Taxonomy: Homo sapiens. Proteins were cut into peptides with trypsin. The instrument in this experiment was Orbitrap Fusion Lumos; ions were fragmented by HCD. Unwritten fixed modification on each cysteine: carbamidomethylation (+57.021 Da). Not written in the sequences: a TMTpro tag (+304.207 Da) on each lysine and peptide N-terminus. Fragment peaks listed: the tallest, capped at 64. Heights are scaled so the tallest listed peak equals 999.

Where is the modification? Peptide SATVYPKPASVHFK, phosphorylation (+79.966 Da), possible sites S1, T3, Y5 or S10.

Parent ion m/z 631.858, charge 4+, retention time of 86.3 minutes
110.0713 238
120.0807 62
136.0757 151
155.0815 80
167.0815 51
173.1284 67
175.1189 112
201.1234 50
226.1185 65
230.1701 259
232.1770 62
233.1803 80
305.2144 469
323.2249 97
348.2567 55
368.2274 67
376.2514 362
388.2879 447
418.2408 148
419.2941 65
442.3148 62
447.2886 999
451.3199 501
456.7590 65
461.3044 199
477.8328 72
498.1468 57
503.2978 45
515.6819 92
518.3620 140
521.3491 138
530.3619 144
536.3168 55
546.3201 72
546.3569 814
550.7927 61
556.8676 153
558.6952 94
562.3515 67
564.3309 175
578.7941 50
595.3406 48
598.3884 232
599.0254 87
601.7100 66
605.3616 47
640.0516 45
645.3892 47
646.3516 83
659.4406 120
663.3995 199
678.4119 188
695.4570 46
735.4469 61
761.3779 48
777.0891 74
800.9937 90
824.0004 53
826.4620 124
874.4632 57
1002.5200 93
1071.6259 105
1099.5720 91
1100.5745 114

SATVYPKPAS[Phospho]VHFK, modified at S10. Putting the modification on S10 matches b7++ at 678.4119 and b5 at 826.4620; putting it on Y5 does not. Placement on S10 fits b3 at 564.3309, b4 at 663.3995 and b7++ at 678.4119; placement on T3 does not. S10 accounts for b3 at 564.3309, b4 at 663.3995 and b7++ at 678.4119, which S1 cannot do.

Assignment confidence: near certain
Ion assignments: y1 451.3199 | whole tag 305.2144 | immonium H 110.0713 | y2 598.3884 | b4 663.3995 | b7++ 678.4119 | b3 564.3309 | immonium Y 136.0757 | b5 826.4620 | y7-H3PO4 1071.6259 | y9-H3PO4++ 800.9937 | b3-H2O 546.3201 | y3++ 368.2274 | immonium F 120.0807 | y3 735.4469 | y7-H3PO4++ 536.3168 | b4-H2O 645.3892